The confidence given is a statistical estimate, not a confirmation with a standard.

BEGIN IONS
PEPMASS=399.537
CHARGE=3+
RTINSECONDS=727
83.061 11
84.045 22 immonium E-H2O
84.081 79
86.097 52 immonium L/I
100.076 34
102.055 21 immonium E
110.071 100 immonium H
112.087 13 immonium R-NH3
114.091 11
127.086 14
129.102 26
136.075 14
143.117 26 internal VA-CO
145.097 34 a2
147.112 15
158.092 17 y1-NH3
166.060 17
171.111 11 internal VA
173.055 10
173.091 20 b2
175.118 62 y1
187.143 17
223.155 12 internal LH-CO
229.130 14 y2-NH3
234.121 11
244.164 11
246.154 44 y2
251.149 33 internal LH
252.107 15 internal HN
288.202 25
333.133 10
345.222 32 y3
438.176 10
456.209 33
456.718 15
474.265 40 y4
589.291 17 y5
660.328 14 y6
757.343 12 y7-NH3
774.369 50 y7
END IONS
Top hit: ATLHNADEVAR
Confidence: firm
Close rivals: none found
PTMs: none
Formula: C49H81N17O18
Theoretical neutral mass: 1195.5945 Da
Bond coverage: 8 of 10
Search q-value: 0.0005
Taxon: Nitrospira moscoviensis

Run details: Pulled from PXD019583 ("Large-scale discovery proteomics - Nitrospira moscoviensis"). Source species: Nitrospira moscoviensis. Digestion of the proteins employed trypsin. Note that the instrument was Q Exactive.